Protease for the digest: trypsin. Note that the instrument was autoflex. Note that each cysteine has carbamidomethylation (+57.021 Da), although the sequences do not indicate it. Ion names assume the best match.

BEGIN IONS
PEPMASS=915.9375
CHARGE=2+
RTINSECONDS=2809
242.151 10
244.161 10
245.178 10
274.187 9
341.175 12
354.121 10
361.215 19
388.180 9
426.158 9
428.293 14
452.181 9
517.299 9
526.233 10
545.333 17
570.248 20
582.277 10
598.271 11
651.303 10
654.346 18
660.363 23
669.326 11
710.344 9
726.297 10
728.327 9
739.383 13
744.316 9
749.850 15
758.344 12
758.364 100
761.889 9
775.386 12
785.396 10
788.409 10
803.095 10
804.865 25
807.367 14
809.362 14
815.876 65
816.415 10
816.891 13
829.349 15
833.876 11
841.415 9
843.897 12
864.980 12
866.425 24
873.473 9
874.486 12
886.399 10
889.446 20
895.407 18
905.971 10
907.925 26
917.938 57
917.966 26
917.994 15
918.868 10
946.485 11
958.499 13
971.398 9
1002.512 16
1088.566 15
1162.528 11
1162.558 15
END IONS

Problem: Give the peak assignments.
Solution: 274.187 [y2]; 361.215 [y3]; 545.333 [y5]; 660.363 [y6]; 775.386 [y7]; 1002.512 [y9]; 1162.558 [y10]; 758.364 [y14^2]; 815.876 [y15^2]; 598.271 [b6]; 669.326 [b7]; 829.349 [b8]; 749.850 [y14-17^2]; 807.367 [y15-17^2]; 651.303 [b7-18]

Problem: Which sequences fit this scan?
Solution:
1. TVDPQGACNLDDALSVR: almost certain, 99%

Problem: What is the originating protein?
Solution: 3'-5' exoribonuclease HELZ2 (HELZ2, Q9BYK8), residues 1591 to 1607.

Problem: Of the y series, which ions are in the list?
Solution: y2, y3, y5, y6, y7, y9, y10, y14 and y15.

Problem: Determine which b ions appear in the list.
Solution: b6, b7 and b8.